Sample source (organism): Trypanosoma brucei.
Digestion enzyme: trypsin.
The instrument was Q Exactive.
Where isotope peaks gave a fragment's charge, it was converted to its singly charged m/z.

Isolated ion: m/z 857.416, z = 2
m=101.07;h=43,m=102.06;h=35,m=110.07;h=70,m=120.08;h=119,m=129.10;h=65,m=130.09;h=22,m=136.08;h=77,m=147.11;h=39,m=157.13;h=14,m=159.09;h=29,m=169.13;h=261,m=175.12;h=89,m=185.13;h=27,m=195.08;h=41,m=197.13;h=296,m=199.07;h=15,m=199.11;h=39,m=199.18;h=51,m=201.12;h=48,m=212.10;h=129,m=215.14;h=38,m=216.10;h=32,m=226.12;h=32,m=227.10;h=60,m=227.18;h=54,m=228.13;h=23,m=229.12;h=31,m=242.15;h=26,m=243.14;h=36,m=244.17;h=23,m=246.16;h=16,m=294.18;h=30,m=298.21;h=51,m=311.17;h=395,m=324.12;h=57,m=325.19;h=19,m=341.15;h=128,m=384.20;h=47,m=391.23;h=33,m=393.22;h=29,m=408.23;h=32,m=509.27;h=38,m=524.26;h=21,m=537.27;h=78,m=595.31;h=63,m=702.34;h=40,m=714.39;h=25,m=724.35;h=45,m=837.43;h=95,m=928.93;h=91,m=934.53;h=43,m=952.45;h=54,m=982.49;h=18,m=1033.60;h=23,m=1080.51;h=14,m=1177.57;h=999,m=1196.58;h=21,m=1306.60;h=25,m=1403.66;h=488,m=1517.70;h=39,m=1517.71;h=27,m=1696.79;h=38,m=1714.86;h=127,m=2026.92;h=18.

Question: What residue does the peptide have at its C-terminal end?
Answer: The residue is arginine (R).

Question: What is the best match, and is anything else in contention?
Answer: PVNPEPQDLEAMFAR
Match confidence: 99%

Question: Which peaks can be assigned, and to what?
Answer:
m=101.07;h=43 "imm. Q",m=102.06;h=35 "imm. E",m=110.07;h=70 "n/a",m=120.08;h=119 "imm. F",m=129.10;h=65 "n/a",m=130.09;h=22 "n/a",m=136.08;h=77 "n/a",m=147.11;h=39 "n/a",m=157.13;h=14 "n/a",m=159.09;h=29 "n/a",m=169.13;h=261 "a2",m=175.12;h=89 "y1",m=185.13;h=27 "n/a",m=195.08;h=41 "n/a",m=197.13;h=296 "b2",m=199.07;h=15 "n/a",m=199.11;h=39 "int PE-CO",m=199.18;h=51 "n/a",m=201.12;h=48 "int DL-CO",m=212.10;h=129 "int NP",m=215.14;h=38 "int LE-CO",m=216.10;h=32 "n/a",m=226.12;h=32 "int PQ",m=227.10;h=60 "int PE",m=227.18;h=54 "n/a",m=228.13;h=23 "n/a",m=229.12;h=31 "int DL",m=242.15;h=26 "n/a",m=243.14;h=36 "int LE",m=244.17;h=23 "n/a",m=246.16;h=16 "y2",m=294.18;h=30 "n/a",m=298.21;h=51 "n/a",m=311.17;h=395 "b3",m=324.12;h=57 "n/a",m=325.19;h=19 "n/a",m=341.15;h=128 "int NPE",m=384.20;h=47 "n/a",m=391.23;h=33 "n/a",m=393.22;h=29 "y3",m=408.23;h=32 "b4",m=509.27;h=38 "a5",m=524.26;h=21 "y4",m=537.27;h=78 "b5",m=595.31;h=63 "y5",m=702.34;h=40 "y12^2",m=714.39;h=25 "n/a",m=724.35;h=45 "y6",m=837.43;h=95 "y7",m=928.93;h=91 "n/a",m=934.53;h=43 "n/a",m=952.45;h=54 "y8",m=982.49;h=18 "n/a",m=1033.60;h=23 "n/a",m=1080.51;h=14 "y9",m=1177.57;h=999 "y10",m=1196.58;h=21 "n/a",m=1306.60;h=25 "y11",m=1403.66;h=488 "y12",m=1517.70;h=39 "n/a",m=1517.71;h=27 "y13",m=1696.79;h=38 "n/a",m=1714.86;h=127 "n/a",m=2026.92;h=18 "n/a".

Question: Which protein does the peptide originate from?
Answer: Flagellar radial spoke component, putative (Tb11.02.2060, Q385W9), residues 2 to 16.

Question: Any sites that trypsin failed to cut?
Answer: Missed sites: 0.

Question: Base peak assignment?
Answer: m/z 1177.57 is labelled y10, which refers to the last 10 residues (PQDLEAMFAR), charge 1+.